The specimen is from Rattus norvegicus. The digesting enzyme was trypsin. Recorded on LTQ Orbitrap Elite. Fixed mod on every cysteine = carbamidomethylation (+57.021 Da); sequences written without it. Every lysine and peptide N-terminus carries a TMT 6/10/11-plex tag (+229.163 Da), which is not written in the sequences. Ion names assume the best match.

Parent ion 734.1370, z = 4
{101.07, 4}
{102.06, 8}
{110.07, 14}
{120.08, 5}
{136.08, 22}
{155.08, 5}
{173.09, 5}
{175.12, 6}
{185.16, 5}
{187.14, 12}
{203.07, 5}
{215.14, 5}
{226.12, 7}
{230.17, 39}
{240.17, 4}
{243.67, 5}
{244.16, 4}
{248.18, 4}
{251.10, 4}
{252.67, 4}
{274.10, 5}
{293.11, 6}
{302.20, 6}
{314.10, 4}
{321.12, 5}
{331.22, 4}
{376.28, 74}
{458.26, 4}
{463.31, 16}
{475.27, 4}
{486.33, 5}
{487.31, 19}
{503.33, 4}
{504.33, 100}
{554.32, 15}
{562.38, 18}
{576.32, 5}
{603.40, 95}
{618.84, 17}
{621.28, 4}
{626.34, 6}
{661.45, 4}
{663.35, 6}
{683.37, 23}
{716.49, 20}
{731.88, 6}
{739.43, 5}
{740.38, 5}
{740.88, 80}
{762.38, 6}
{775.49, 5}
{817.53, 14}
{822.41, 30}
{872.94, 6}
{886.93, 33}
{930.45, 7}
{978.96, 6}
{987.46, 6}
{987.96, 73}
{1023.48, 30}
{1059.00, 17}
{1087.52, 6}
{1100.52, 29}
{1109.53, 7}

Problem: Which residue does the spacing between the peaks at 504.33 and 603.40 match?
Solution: That is a gap of 99.07, so it matches valine (V) (residue mass 99.07).

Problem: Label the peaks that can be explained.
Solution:
* 376.28 = y1 +K
* 504.33 = y2 +Q
* 252.67 = y2++
* 603.40 = y3 +V
* 302.20 = y3++
* 716.49 = y4 +I
* 817.53 = y5 +T
* 331.22 = b1 +T
* 475.27 = b3 +GS
* 576.32 = b4 +T
* 663.35 = b5 +S
* 554.32 = b7++ +SK
* 618.84 = b8++ +E
* 683.37 = b9++ +E
* 740.88 = b10++ +D
* 822.41 = b11++ +Y
* 886.93 = b12++ +E
* 930.45 = b13++ +S
* 987.96 = b14++ +D
* 1023.48 = b15++ +A
* 1059.00 = b16++ +A
* 1109.53 = b17++ +T
* 486.33 = y2-H2O
* 487.31 = y2-NH3
* 244.16 = y2-NH3++
* 731.88 = b10-H2O++
* 978.96 = b14-H2O++
* 1100.52 = b17-H2O++
* 155.08 = internal AT-H2O
* 173.09 = internal AT
* 187.14 = internal TI-CO
* 203.07 = internal SD
* 215.14 = internal TI
* 274.10 = internal SDA
* 293.11 = internal YE
* 101.07 = imm(Q)
* 102.06 = imm(E)
* 136.08 = imm(Y)
* 230.17 = cleaved tag

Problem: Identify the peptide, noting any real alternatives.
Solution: TGSTSSKEEDYESDAATIVQK
Reliability: 0.99
Other contenders: none found